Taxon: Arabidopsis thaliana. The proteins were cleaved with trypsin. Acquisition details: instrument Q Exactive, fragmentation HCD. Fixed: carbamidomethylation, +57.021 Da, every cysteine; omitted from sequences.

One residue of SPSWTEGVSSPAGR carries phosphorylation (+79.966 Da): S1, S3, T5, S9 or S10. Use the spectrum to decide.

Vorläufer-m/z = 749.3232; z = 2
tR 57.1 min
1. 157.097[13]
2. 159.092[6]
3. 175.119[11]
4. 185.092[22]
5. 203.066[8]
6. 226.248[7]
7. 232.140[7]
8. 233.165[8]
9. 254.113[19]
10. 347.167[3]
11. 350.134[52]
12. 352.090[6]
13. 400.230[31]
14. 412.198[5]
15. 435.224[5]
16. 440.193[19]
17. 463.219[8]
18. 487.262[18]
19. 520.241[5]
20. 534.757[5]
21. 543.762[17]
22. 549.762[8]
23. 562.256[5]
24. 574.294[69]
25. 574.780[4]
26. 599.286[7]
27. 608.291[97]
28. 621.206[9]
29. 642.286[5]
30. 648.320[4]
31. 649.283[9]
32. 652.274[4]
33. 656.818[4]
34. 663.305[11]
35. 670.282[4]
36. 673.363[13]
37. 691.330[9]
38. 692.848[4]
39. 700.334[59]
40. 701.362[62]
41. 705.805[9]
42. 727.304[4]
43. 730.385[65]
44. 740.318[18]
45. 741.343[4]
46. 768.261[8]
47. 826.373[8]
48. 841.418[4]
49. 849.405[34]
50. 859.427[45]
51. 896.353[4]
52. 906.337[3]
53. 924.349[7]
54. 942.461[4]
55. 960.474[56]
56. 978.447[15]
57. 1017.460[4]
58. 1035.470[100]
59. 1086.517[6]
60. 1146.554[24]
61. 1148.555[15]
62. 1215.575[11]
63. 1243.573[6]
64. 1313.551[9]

The answer is S3, corresponding to SPS(+79.97)WTEGVSSPAGR. Agreement with b2 at 185.092, y13(2+) at 705.805 and y12 at 1313.551 is found for S3 but not for S1. Supporting ion data: b3 at 352.090, y10 at 960.474 and y11 at 1146.554. Fit: S3, not T5. Putting the modification on S3 matches y6 at 574.294, y8 at 730.385 and y10 at 960.474; putting it on S9 does not.

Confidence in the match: 99%
Fragment assignments:
175.119 → y1
232.140 → y2
400.230 → y4
487.262 → y5
574.294 → y6
673.363 → y7
730.385 → y8
859.427 → y9
960.474 → y10
1146.554 → y11
1313.551 → y12
705.805 → y13(2+)
185.092 → b2
352.090 → b3
768.261 → b6
924.349 → b8
841.418 → y9-18
942.461 → y10-18
1215.575 → y12-98
608.291 → y12-98(2+)
656.818 → y13-98(2+)
254.113 → b3-98
440.193 → b4-98
621.206 → b5-18
670.282 → b6-98
727.304 → b7-98
826.373 → b8-98
906.337 → b8-18
157.097 → a2
896.353 → a8
700.334 → p-98(2+)
740.318 → p-18(2+)
159.092 → imm W